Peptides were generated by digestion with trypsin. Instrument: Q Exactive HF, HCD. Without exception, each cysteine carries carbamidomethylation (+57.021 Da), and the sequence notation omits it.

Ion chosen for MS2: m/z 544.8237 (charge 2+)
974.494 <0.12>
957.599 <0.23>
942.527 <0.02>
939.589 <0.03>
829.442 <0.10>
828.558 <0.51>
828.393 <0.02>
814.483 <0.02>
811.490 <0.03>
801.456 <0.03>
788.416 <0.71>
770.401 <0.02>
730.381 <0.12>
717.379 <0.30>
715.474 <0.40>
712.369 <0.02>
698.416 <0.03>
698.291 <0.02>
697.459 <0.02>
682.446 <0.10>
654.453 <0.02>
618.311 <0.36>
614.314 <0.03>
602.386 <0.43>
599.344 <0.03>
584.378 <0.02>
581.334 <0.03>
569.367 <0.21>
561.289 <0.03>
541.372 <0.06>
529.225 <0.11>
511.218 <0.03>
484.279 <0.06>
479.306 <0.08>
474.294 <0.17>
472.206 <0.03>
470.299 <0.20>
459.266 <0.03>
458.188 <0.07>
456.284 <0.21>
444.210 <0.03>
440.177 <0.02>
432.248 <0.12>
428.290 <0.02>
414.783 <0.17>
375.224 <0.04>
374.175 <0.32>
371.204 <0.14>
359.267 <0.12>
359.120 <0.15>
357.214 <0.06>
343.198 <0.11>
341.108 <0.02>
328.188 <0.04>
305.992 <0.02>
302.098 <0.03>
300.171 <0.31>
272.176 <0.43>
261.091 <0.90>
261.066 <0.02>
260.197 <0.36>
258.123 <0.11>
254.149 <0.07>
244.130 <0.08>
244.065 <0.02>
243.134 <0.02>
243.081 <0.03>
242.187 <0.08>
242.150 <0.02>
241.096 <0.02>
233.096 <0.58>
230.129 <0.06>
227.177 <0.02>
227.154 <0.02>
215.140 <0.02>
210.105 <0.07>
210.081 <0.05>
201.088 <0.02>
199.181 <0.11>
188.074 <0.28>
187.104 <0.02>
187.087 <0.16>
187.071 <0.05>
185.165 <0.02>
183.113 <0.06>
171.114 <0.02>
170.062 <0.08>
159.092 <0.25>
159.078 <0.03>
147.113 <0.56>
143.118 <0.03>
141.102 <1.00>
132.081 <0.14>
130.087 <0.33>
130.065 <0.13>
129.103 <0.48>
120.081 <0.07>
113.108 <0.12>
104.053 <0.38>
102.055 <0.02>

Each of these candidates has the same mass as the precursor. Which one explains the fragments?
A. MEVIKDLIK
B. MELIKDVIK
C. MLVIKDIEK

Choice B, MELIKDVIK.

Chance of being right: 99%
Fragment ions:
261.091: b2
233.096: a2
147.113: y1
828.558: y7
129.103: y1-H2O
602.386: y5
715.474: y6
104.053: imm M
260.197: y2
130.087: y1-NH3
374.175: b3
957.599: y8
456.284: y4-H2O
470.299: y8-H2O 2+
474.294: y4
414.783: y7 2+
359.267: y3
730.381: b6
343.198: internal KDV
199.181: internal LI-CO
829.442: b7
244.130: internal KD
242.187: y2-H2O
479.306: y8 2+
357.214: internal IKD
328.188: internal DVI
939.589: y8-H2O
243.081: b2-H2O
801.456: a7
243.134: internal EL
942.527: b8
584.378: y5-H2O
102.055: imm E
215.140: internal EL-CO
697.459: y6-H2O
712.369: b6-H2O
227.177: internal LI